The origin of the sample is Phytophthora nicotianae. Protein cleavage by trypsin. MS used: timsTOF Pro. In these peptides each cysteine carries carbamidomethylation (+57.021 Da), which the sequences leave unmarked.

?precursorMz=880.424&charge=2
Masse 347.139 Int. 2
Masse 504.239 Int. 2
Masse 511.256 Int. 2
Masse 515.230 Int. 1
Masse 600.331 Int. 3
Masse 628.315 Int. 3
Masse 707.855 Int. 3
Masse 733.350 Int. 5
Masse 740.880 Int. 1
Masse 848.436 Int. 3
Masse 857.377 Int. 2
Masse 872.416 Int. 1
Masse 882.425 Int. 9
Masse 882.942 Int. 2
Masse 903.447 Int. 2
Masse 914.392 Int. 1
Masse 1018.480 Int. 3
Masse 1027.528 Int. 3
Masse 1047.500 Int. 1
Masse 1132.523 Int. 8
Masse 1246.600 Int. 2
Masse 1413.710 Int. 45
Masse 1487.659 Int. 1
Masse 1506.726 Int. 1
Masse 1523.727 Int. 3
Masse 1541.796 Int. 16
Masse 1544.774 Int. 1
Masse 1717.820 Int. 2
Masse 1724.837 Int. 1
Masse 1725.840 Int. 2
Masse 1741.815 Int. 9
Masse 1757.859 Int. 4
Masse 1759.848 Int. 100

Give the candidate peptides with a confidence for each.
1. SMQPALNDGLTQDDVR, probability 99%

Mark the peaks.
504.239 → y4
733.350 → y6
903.447 → y8
1018.480 → y9
1132.523 → y10
1413.710 → y13
347.139 → b3
515.230 → b5
628.315 → b6
857.377 → b8
914.392 → b9
1523.727 → y14-18

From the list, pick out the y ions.
y4, y6, y8, y9, y10 and y13.